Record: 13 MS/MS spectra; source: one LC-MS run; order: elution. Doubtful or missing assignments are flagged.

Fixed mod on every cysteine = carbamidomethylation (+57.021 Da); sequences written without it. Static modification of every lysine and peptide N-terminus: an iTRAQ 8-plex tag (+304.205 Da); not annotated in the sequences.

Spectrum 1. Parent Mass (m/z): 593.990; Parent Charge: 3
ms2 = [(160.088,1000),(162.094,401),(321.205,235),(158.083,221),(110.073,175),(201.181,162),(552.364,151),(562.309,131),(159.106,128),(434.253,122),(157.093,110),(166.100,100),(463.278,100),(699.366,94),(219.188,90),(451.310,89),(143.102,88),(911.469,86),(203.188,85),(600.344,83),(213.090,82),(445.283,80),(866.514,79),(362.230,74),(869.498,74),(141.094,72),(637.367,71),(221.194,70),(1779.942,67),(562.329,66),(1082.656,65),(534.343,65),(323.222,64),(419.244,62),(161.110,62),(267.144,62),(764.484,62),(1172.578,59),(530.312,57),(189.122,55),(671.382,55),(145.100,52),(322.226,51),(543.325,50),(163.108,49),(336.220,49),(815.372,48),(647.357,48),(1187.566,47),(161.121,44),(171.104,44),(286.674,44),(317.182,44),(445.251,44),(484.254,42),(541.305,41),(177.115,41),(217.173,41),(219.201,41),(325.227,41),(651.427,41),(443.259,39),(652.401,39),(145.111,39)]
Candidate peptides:
1. EQHPDMSVTK [very high]
Assigned peaks:
  451.310 y1
  552.364 y2
  651.427 y3
  869.498 y5
  434.253 b1
  562.309 b2
  699.366 b3
  534.343 y2-H2O
  484.254 y6-NH3²⁺
  671.382 a3
  1779.942 p
  110.073 imm(H)

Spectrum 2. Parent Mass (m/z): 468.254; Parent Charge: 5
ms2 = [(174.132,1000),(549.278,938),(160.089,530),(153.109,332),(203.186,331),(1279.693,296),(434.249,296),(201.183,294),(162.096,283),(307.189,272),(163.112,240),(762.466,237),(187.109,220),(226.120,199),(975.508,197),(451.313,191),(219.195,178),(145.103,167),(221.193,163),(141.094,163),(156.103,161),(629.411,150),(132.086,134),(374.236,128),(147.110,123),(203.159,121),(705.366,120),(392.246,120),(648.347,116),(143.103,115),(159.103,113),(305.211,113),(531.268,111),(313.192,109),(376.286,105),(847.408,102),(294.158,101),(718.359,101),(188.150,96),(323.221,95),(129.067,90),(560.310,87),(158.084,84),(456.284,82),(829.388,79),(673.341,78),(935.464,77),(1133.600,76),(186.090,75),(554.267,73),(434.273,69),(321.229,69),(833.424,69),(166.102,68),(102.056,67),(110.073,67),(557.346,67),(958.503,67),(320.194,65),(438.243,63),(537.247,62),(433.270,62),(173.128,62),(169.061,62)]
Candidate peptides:
1. EDVGQPQPGRENFQK [very high]
Assigned peaks:
  451.313 y1
  1279.693 y8
  434.249 b1
  549.278 b2
  648.347 b3
  705.366 b4
  833.424 b5
  531.268 b2-H2O
  554.267 int(PGREN)
  305.211 tag ion

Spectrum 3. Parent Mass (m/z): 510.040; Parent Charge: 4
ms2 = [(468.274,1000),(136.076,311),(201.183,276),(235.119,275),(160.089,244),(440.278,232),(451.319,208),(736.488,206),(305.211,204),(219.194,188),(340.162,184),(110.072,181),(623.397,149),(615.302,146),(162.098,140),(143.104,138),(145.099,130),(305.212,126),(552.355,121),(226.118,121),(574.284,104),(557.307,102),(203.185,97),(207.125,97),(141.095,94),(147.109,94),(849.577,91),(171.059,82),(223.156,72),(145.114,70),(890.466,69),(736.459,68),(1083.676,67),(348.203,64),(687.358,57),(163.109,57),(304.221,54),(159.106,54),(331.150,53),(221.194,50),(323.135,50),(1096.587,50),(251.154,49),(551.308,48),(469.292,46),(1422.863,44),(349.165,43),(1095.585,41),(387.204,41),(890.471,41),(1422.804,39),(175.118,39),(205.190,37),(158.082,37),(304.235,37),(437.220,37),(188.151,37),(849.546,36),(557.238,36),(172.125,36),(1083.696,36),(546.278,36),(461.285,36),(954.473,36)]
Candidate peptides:
1. YM(ox)PQNPHIIATK [very high]
Assigned peaks:
  451.319 y1
  552.355 y2
  623.397 y3
  736.488 y4
  849.577 y5
  1083.676 y7
  1422.863 y10
  468.274 b1
  615.302 b2
  954.473 b5
  551.308 b2-CH4SO
  890.466 b5-CH4SO
  440.278 a1
  340.162 int(PQN)
  348.203 int(PHI)
  461.285 int(PHII)
  687.358 int(PQNPHI)
  110.072 imm(H)
  136.076 imm(Y)
  305.212 tag ion

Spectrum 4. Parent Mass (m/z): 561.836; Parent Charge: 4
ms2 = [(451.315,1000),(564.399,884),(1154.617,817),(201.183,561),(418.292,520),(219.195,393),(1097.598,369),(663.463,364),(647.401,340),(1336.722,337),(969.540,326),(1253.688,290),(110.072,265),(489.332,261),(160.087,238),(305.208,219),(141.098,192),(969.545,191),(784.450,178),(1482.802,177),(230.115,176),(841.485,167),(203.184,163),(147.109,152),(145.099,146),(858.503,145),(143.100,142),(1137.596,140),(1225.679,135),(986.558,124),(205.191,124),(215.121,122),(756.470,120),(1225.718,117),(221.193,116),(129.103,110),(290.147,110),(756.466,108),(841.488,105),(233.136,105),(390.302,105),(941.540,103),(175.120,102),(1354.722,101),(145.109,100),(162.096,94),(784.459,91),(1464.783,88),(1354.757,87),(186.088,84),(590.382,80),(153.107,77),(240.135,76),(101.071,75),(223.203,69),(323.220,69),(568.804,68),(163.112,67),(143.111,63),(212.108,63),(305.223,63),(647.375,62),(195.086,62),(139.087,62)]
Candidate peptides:
1. IATGHGQQGVTQVVLK [very high]
Assigned peaks:
  451.315 y1
  564.399 y2
  663.463 y3
  418.292 b1
  489.332 b2
  590.382 b3
  647.401 b4
  784.459 b5
  841.485 b6
  969.540 b7
  1097.598 b8
  1154.617 b9
  1253.688 b10
  1354.722 b11
  1482.802 b12
  1137.596 b9-NH3
  568.804 b9-H2O²⁺
  1336.722 b11-H2O
  1464.783 b12-H2O
  390.302 a1
  756.466 a5
  941.540 a7
  186.088 int(GQ)
  195.086 int(GH)
  101.071 imm(Q)
  110.072 imm(H)

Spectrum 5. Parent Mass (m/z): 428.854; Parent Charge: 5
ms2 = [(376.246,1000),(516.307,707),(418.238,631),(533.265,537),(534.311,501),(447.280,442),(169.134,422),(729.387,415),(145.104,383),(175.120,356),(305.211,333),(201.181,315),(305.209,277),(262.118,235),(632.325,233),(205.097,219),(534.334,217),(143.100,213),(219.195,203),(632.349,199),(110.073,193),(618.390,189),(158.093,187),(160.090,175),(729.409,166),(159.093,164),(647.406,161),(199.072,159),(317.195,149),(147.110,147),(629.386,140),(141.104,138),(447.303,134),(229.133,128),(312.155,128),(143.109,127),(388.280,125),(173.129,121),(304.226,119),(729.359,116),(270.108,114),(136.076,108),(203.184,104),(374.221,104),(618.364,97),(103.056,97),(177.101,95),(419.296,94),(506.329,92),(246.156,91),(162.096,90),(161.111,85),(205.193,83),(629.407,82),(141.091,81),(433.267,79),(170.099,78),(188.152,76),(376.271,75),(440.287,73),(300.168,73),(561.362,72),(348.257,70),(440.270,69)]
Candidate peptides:
1. AASIFGGAKPVDTAAR [very high]
Assigned peaks:
  175.120 y1
  246.156 y2
  317.195 y3
  418.238 y4
  533.265 y5
  632.325 y6
  729.387 y7
  376.246 b1
  447.280 b2
  534.311 b3
  647.406 b4
  158.093 y1-NH3
  229.133 y2-NH3
  300.168 y3-NH3
  516.307 b3-H2O
  629.386 b4-H2O
  348.257 a1
  419.296 a2
  506.329 a3
  177.101 int(FG-CO)
  205.097 int(FG)
  262.118 int(FGG)
  312.155 int(PVD)
  561.362 int(GAK)
  305.211 tag ion

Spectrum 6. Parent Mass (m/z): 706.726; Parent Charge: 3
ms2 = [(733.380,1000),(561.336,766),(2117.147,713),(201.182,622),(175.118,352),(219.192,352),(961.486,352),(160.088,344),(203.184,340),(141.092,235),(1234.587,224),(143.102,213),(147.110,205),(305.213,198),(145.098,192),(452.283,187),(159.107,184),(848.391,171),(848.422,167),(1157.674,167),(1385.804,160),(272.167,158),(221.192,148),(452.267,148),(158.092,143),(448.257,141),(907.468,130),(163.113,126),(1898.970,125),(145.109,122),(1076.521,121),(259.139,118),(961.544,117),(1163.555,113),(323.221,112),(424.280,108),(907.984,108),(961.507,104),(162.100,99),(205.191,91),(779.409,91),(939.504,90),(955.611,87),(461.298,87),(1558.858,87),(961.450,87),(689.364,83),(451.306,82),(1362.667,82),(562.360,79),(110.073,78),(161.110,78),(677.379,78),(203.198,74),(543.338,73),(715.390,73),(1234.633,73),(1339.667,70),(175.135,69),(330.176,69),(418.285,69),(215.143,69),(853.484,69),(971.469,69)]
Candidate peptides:
1. FKASDLDGDLTATR [very high]
Assigned peaks:
  175.118 y1
  448.257 y4
  561.336 y5
  733.380 y7
  848.422 y8
  961.486 y9
  1076.521 y10
  1163.555 y11
  1234.587 y12
  452.283 b1
  955.611 b3
  1157.674 b5
  1385.804 b7
  779.409 b9²⁺
  158.092 y1-NH3
  259.139 y2-NH3
  330.176 y3-NH3
  272.167 y5-H2O²⁺
  424.280 a1
  305.213 tag ion

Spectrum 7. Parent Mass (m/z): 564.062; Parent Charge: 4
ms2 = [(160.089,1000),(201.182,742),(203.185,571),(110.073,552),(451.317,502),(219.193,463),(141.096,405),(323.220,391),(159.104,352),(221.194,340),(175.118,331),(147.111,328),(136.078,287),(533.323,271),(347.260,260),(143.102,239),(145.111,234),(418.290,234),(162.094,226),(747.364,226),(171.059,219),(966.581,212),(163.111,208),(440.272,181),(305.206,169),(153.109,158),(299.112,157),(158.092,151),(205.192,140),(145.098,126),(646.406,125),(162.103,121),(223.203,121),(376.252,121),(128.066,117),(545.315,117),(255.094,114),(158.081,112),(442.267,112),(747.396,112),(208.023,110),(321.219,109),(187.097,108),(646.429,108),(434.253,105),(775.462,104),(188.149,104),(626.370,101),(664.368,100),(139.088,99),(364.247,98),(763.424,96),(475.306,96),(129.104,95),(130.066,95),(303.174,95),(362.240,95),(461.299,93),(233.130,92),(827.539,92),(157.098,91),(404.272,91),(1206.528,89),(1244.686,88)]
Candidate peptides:
1. NKDLEGQLSDLEQR [moderate]
Assigned peaks:
  175.118 y1
  303.174 y2
  747.364 y6
  966.581 b3
  158.092 y1-NH3

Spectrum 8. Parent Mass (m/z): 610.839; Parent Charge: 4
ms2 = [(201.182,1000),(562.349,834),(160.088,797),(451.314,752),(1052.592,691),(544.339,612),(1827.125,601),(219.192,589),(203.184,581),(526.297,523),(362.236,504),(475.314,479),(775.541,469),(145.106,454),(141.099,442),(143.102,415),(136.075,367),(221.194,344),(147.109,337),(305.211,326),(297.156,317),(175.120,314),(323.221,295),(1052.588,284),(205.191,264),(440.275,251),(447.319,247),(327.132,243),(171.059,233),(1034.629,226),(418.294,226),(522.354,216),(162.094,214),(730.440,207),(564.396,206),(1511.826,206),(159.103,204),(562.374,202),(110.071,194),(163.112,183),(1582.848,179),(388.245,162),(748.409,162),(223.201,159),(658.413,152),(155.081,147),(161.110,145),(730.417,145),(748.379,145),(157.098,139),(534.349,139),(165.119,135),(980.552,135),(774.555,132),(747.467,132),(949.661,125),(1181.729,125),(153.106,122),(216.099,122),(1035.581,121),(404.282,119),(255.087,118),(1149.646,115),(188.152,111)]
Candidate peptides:
1. GLSPAQADSQFLENAKR [very high]
Assigned peaks:
  175.120 y1
  1034.629 y6
  1511.826 y10
  1582.848 y11
  362.236 b1
  475.314 b2
  562.349 b3
  730.440 b5
  388.245 y4-NH3²⁺
  544.339 b3-H2O
  447.319 a2
  534.349 a3
  297.156 int(PAQ)
  305.211 tag ion

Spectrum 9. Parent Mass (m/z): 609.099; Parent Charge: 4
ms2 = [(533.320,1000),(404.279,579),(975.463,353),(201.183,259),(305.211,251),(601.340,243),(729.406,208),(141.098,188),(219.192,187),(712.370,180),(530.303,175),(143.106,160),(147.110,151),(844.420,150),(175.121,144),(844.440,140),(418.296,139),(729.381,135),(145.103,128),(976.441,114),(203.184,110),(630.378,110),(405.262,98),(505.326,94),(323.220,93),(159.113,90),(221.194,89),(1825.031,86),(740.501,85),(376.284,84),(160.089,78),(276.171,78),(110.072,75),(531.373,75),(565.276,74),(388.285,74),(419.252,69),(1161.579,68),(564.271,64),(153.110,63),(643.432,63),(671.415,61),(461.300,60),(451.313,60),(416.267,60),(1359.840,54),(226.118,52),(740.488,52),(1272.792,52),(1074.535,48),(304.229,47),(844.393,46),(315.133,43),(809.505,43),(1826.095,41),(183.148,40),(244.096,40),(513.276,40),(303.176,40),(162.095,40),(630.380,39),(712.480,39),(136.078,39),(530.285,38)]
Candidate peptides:
1. VEPPLKSVMDQANLQR [very high]
Assigned peaks:
  175.121 y1
  303.176 y2
  416.267 y3
  530.303 y4
  601.340 y5
  729.406 y6
  844.420 y7
  975.463 y8
  1074.535 y9
  1161.579 y10
  404.279 b1
  533.320 b2
  630.378 b3
  1272.792 b6
  1359.840 b7
  513.276 y4-NH3
  712.370 y6-NH3
  671.415 b7-H2O²⁺
  376.284 a1
  505.326 a2
  305.211 tag ion

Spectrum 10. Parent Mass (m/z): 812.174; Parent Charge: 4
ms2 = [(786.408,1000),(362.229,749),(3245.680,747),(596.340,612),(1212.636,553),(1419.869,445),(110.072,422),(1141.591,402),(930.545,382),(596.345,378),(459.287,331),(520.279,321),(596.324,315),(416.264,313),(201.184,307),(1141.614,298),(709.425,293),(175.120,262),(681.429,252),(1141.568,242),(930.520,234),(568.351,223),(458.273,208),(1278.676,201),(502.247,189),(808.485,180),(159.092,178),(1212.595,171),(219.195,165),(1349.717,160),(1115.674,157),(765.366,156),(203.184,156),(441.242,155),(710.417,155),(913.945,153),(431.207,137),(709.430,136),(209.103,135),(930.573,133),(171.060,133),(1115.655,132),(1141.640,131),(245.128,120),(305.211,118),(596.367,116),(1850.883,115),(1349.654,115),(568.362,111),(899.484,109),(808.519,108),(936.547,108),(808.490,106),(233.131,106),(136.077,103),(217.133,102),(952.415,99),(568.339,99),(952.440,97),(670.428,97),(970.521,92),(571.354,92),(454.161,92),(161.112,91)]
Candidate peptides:
1. GPHLVQSDGTVPFWAHAGNAIPSADQIR [very high]
Assigned peaks:
  175.120 y1
  416.264 y3
  786.408 y7
  899.484 y8
  970.521 y9
  1141.591 y11
  1212.636 y12
  1349.717 y13
  362.229 b1
  459.287 b2
  596.345 b3
  709.430 b4
  808.490 b5
  936.547 b6
  441.242 y8-H2O²⁺
  1278.676 b10-H2O
  568.351 a3
  681.429 a4
  3245.680 p
  209.103 int(AH)
  217.133 int(PF-CO)
  245.128 int(PF)
  431.207 int(PFW)
  502.247 int(PFWA)
  110.072 imm(H)
  159.092 imm(W)
  305.211 tag ion

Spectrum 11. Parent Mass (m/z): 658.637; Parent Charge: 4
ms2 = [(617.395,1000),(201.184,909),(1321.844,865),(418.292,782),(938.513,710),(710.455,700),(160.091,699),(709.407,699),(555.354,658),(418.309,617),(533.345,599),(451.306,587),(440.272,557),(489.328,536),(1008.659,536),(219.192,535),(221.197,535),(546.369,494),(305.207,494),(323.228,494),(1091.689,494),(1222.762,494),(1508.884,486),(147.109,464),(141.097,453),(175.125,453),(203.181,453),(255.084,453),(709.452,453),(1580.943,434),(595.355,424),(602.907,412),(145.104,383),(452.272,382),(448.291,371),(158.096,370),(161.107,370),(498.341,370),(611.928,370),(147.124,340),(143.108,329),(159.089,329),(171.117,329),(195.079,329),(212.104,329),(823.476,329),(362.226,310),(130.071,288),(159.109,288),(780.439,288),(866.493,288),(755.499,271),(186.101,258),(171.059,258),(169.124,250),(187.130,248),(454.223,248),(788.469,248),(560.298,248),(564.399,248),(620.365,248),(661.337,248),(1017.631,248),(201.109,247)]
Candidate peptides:
1. KSALTLVMGALDNPNPILR [high]
Assigned peaks:
  498.341 y4
  823.476 y7
  938.513 y8
  448.291 b3²⁺
  1008.659 b4
  555.354 b5²⁺
  1321.844 b7
  1580.943 b10
  595.355 y5-NH3
  1091.689 b5-H2O
  602.907 b6-H2O²⁺

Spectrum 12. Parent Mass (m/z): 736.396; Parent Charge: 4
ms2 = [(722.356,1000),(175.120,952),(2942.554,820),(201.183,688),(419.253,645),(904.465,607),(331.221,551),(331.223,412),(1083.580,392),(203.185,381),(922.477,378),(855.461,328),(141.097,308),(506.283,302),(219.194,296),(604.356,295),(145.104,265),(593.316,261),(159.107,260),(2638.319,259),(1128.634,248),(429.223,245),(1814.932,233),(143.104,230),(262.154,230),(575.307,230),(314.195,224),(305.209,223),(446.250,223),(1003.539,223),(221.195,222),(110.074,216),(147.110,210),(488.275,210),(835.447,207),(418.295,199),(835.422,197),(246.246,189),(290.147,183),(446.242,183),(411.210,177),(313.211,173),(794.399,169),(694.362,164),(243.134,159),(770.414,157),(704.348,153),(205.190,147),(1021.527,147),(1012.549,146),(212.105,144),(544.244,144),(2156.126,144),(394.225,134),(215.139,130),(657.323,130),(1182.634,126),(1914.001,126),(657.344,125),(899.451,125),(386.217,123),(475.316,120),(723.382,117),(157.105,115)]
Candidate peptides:
1. NSSELSVMKDDVLEILDDRR [very high]
Assigned peaks:
  175.120 y1
  331.221 y2
  446.250 y3
  394.225 y6²⁺
  1128.634 y9
  419.253 b1
  506.283 b2
  593.316 b3
  722.356 b4
  835.447 b5
  922.477 b6
  1021.527 b7
  1814.932 b11
  1914.001 b12
  2156.126 b14
  313.211 y2-H2O
  314.195 y2-NH3
  429.223 y3-NH3
  544.244 y4-NH3
  657.323 y5-NH3
  770.414 y6-NH3
  899.451 y7-NH3
  1012.549 y8-NH3
  488.275 b2-H2O
  575.307 b3-H2O
  704.348 b4-H2O
  904.465 b6-H2O
  1003.539 b7-H2O
  1182.634 b16-H2O²⁺
  694.362 a4
  2942.554 p
  215.139 int(EL-CO)
  243.134 int(EL)
  794.399 int(MKDD)
  305.209 tag ion

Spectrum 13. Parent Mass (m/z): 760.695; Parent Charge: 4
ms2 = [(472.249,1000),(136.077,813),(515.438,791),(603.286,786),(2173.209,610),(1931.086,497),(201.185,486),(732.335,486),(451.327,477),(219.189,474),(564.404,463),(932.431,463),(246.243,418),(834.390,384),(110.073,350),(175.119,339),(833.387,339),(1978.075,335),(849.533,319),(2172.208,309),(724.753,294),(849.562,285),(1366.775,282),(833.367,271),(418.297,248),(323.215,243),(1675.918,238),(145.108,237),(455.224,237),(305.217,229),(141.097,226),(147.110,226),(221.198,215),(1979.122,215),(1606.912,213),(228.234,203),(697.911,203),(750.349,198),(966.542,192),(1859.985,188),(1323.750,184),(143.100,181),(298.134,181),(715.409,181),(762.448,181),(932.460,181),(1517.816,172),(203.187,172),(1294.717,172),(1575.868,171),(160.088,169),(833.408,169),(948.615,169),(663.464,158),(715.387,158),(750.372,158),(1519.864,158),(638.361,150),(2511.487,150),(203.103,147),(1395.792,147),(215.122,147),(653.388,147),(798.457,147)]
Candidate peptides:
1. SENDLKALQSVGQIVGEVLK [high]
Assigned peaks:
  451.327 y1
  564.404 y2
  663.464 y3
  849.533 y5
  948.615 y6
  750.349 b4
  1366.775 b7
  1979.122 b13
  732.335 b4-H2O
  2173.209 b15-H2O

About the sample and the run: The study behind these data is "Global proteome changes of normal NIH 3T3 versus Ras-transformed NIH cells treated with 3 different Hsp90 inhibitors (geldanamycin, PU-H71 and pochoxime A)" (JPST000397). Organism of origin: Mus musculus. Sample conditions: material: cultured fibroblast cells; time: 24 h treatment; medium: DMEM with 10% fetal bovine serum; mixed in run: normal NIH-3T3 and Ras-transformed NIH-3T3 cells treated with vehicle (DMSO), geldanamycin, PU-H71 or pochoxime A. Digestion of the proteins employed trypsin. The instrument in this experiment was TripleTOF 5600.